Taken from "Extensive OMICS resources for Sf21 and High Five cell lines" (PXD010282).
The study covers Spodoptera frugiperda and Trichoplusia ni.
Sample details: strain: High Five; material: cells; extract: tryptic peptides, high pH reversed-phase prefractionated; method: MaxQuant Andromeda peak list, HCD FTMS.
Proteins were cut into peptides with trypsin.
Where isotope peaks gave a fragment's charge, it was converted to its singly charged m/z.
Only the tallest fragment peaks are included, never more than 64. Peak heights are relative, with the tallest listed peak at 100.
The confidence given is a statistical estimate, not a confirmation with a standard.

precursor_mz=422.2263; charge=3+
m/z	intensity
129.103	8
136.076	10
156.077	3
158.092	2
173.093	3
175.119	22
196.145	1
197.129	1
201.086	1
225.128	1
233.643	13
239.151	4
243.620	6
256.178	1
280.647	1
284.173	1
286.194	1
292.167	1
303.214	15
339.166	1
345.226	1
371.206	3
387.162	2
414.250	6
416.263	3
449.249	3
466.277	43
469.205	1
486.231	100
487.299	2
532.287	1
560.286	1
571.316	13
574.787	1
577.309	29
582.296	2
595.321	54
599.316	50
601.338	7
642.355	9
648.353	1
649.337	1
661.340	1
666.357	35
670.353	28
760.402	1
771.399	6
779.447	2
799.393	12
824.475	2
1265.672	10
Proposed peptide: VRDDLAEYKR, almost certain, 99%
Precursor mass error: -0.1 ppm | Backbone bonds with an ion: 8 of 9
Peaks accounted for: 136.08: imm. Y | 158.09: y1-17 | 173.09: internal-AE-28 | 175.12: y1 | 201.09: internal-AE | 225.13: y3-17^2 | 233.64: y3^2 | 239.15: b2-17 | 243.62: b4^2 | 256.18: b2 | 292.17: internal-YK | 303.21: y2 | 371.21: b3 | 387.16: internal-RDD | 449.25: y3-17 | 466.28: y3 | 469.21: b4-17 | 486.23: b4 | 574.79: y9-17^2 | 577.31: y4-18 | 595.32: y4 | 599.32: b5 | 642.36: a6 | 648.35: y5-18 | 649.34: y5-17 | 666.36: y5 | 670.35: b6 | 771.40: a7 | 779.45: y6 | 799.39: b7